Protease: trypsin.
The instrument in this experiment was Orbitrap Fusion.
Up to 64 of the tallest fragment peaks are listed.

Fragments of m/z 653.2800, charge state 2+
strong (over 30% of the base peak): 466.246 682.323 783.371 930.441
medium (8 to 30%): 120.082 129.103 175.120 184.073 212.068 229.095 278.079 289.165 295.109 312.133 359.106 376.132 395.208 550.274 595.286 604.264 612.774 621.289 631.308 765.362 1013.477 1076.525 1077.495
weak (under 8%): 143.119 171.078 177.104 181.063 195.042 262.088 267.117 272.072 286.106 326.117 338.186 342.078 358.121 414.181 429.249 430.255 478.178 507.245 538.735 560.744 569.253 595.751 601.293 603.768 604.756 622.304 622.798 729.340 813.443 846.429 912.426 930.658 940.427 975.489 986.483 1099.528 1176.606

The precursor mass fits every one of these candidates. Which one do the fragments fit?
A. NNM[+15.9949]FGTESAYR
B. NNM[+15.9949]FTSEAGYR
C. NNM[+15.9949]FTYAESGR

Chosen: B (NNM[+15.9949]FTSEAGYR).

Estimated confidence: 0.99
Labelled peaks:
mz,ion
175.120,y1
338.186,y2
395.208,y3
466.246,y4
595.286,y5
682.323,y6
783.371,y7
930.441,y8
229.095,b2
376.132,b3
765.362,y7-H2O
912.426,y8-H2O
1013.477,y9-CH4SO
212.068,b2-NH3
312.133,b3-CH4SO
358.121,b3-H2O
359.106,b3-NH3
621.289,prec-CH4SO++
262.088,NM[+15.9949] internal
120.082,F immonium